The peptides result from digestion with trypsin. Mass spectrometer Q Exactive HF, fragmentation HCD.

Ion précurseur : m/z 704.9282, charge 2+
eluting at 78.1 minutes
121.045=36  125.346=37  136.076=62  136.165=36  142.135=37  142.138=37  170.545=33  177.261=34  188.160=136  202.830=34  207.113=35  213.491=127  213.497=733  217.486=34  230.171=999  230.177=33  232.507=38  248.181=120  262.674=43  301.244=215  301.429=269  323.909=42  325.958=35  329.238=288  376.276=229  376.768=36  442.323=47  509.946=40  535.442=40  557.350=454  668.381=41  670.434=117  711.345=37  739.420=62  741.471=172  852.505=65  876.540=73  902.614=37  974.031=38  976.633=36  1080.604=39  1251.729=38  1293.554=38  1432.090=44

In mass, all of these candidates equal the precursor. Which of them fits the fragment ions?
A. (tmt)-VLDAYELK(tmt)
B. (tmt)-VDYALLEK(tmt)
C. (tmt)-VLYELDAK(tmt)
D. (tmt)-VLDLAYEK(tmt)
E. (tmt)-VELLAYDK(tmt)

Candidate D: (tmt)-VLDLAYEK(tmt).

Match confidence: 99%
Fragment annotation: 376.276 -> y1, 668.381 -> y3, 739.420 -> y4, 852.505 -> y5, 1080.604 -> y7, 329.238 -> b1, 442.323 -> b2, 557.350 -> b3, 670.434 -> b4, 741.471 -> b5, 301.244 -> a1, 136.076 -> immonium Y, 230.171 -> tag ion